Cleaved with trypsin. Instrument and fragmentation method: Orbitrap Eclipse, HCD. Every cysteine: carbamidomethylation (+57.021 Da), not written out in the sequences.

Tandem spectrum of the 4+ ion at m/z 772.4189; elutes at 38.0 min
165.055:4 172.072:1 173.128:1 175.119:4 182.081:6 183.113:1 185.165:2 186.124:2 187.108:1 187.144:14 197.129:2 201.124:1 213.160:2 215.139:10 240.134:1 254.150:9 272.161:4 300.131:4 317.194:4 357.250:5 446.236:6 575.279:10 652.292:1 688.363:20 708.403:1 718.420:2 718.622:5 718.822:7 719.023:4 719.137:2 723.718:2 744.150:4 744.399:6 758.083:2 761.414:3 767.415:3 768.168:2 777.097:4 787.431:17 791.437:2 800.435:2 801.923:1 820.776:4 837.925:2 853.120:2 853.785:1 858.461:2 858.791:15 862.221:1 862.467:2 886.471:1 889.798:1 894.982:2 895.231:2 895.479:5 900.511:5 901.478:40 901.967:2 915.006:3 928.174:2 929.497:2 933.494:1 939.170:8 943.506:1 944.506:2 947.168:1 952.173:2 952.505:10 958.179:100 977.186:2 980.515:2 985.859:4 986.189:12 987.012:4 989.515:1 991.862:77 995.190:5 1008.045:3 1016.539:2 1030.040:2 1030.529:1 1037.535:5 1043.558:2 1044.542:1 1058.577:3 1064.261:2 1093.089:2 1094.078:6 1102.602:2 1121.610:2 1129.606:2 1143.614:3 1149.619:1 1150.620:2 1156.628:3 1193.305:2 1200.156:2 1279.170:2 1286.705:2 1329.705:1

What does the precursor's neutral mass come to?
From (m/z − 1.00728) × 4 we get 3085.646 Da.

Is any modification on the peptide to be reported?
No, there is none to report.

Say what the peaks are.
958.179  y26+++
991.862  y27+++
901.478  y24+++
688.363  y6
787.431  y7
858.791  y23+++
187.144  a2
215.139  b2
575.279  y5
254.150  b3-H2O
939.170  y25+++
446.236  y4
1094.078  b20++
744.399  y27++++ 13C
900.511  y8
175.119  y1
317.194  y3
272.161  b3
777.097  y21+++
744.150  y27++++
820.776  y22+++
1058.577  y19++
767.415  b21+++
1156.628  y21-NH3++
915.006  y16++
858.461  y15++
768.168  precursor-NH3++++
185.165  internal LV-CO
758.083  y20+++
800.435  b22+++
197.129  b2-H2O
1279.170  y23-NH3++
1150.620  b21++
213.160  internal LV
1200.156  b22++
1286.705  y12
929.497  b17++
801.923  y14++
183.113  internal TV-H2O
173.128  internal TV-CO
187.108  internal VS
201.124  internal TV

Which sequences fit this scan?
ITGIQNMGRTVSIICRGSNKLVLEEAAR
ID confidence: firm